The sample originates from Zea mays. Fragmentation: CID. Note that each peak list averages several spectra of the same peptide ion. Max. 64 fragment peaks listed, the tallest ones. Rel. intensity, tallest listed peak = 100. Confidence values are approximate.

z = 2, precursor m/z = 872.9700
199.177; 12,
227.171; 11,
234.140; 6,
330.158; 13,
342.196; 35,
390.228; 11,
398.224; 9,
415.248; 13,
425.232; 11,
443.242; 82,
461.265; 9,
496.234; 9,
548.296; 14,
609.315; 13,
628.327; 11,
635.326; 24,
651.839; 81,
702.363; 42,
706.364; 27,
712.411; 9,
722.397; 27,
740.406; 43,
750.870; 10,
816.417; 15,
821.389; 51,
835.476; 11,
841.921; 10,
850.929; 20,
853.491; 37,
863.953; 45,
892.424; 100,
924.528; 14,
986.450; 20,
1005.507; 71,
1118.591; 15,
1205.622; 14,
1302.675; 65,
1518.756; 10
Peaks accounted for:
* 234.140 = y2 +SK
* 390.228 = y4 +GV
* 461.265 = y5 +A
* 548.296 = y6 +S
* 635.326 = y7 +S
* 706.364 = y8 +A
* 821.389 = y9 +D
* 892.424 = y10 +A
* 1005.507 = y11 +L
* 1118.591 = y12 +L
* 1205.622 = y13 +S
* 1302.675 = y14 +P
* 651.839 = y14^2+
* 702.363 = y15^2+ +T
* 1518.756 = y16 +D
* 816.417 = y17^2+ +L
* 227.171 = b2 +IL
* 342.196 = b3 +D
* 443.242 = b4 +T
* 740.406 = b7 +PSL
* 853.491 = b8 +L
* 924.528 = b9 +A
* 750.870 = y16-18^2+
* 425.232 = b4-18
* 609.315 = b6-18
* 722.397 = b7-18
* 835.476 = b8-18
* 199.177 = a2
* 415.248 = a4
* 712.411 = a7
* 863.953 = prec-18^2+
* 330.158 = internal LDT
Possible identities:
* ILDTPSLLADASSAGVSK	very strong
Modified residues: none